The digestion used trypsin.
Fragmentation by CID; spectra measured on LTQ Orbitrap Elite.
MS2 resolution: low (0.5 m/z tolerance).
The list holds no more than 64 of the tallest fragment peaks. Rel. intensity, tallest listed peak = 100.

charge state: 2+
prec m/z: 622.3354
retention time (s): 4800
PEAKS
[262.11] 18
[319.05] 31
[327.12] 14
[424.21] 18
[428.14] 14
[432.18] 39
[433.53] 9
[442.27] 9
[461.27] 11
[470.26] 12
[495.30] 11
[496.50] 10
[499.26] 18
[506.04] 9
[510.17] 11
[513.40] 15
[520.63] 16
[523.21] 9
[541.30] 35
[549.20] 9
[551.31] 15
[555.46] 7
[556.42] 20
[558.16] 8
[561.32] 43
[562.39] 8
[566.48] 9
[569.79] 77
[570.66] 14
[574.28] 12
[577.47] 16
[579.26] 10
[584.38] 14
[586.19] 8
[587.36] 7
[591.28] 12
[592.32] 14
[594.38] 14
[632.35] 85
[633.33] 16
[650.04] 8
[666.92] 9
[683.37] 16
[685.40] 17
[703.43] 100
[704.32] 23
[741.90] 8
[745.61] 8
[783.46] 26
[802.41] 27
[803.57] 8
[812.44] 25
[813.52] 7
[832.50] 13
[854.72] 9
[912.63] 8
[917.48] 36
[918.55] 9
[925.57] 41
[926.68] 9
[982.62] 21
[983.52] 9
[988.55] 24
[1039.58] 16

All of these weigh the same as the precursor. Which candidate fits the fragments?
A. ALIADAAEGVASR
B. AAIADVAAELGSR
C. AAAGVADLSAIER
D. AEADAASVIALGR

Choose B, AAIADVAAELGSR. A count of matched b and y ions gives 5 for A, 17 for B, 3 for C and 0 for D.

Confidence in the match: almost certain, 99%
Labelled peaks:
m/z 703.43: y7
m/z 632.35: y6
m/z 561.32: y5
m/z 925.57: b10
m/z 432.18: y4
m/z 917.48: y9
m/z 541.30: b6
m/z 319.05: y3
m/z 802.41: y8
m/z 812.44: b9
m/z 988.55: y10
m/z 704.32: y7 isotope
m/z 982.62: b11
m/z 262.11: y2
m/z 424.21: b5-H2O
m/z 685.40: y7-H2O
m/z 683.37: b8
m/z 633.33: y6 isotope
m/z 551.31: y11^2+
m/z 327.12: b4
m/z 594.38: b7-H2O
m/z 584.38: a7
m/z 926.68: b10 isotope
m/z 918.55: y9 isotope
m/z 442.27: b5
m/z 983.52: b11 isotope
m/z 523.21: b6-H2O
m/z 803.57: y8 isotope
m/z 562.39: y5 isotope
m/z 813.52: b9 isotope